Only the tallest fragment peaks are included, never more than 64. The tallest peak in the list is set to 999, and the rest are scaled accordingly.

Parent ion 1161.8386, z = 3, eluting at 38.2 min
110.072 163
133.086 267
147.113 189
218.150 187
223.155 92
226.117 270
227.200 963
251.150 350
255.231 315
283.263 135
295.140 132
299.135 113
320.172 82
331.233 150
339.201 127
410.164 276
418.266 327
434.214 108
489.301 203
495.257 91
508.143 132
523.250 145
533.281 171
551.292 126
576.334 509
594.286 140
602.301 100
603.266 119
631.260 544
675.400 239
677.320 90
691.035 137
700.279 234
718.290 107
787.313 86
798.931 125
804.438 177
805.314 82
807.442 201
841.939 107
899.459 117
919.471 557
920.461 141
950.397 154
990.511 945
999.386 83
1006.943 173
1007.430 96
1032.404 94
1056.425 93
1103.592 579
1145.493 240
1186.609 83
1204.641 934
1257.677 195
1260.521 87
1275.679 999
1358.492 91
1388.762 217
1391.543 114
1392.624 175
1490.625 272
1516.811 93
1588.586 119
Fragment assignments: {"147.113": "y1", "218.150": "y2", "331.233": "y3", "418.266": "y4", "489.301": "y5", "576.334": "y6", "675.400": "y7", "804.438": "y8", "919.471": "y9", "990.511": "y10", "1103.592": "y11", "1204.641": "y12", "1275.679": "y13", "1388.762": "y14", "1516.811": "y15", "807.442": "y16^2", "251.150": "b2", "631.260": "b5", "718.290": "b6", "805.314": "b7", "1358.492": "b12", "1588.586": "b14", "1257.677": "y13-H2O", "798.931": "y16-NH3^2", "841.939": "y17-H3PO4^2", "899.459": "y18-H3PO4^2", "320.172": "b3-H3PO4", "434.214": "b4-H3PO4", "533.281": "b5-H3PO4", "700.279": "b6-H2O", "787.313": "b7-H2O", "1032.404": "b10-H3PO4", "1145.493": "b11-H3PO4", "1260.521": "b12-H3PO4", "1391.543": "b13-H3PO4", "1490.625": "b14-H3PO4", "999.386": "b18-H3PO4^2", "223.155": "a2", "603.266": "a5", "226.117": "int(PQ)", "339.201": "int(PQL)", "508.143": "int(DS[Phospho]PQ)", "110.072": "imm(H)"}
ID: HLS[Phospho]NVSSTGS[Phospho]IDMVDS[Phospho]PQLATLADEVSASLAK
Probability: 40%
Close rivals: HLS[Phospho]NVSST[Phospho]GSIDMVDS[Phospho]PQLATLADEVSASLAK (35%); HLS[Phospho]NVSS[Phospho]TGSIDMVDS[Phospho]PQLATLADEVSASLAK (15%)
These differ only in where the modification sits.
Source protein: Microtubule-associated protein tau (MAPT, P10636) | Position in protein: 724-755 | Species: Homo sapiens

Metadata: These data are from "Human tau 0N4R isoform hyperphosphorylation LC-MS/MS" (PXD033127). Organism: Homo sapiens. Sample conditions: material: recombinant tau 0N4R protein; genotype: wild type tau; treatment: PKA then SAPK4 phosphorylation. Proteins were subjected to digestion with trypsin. Spectra from Q Exactive.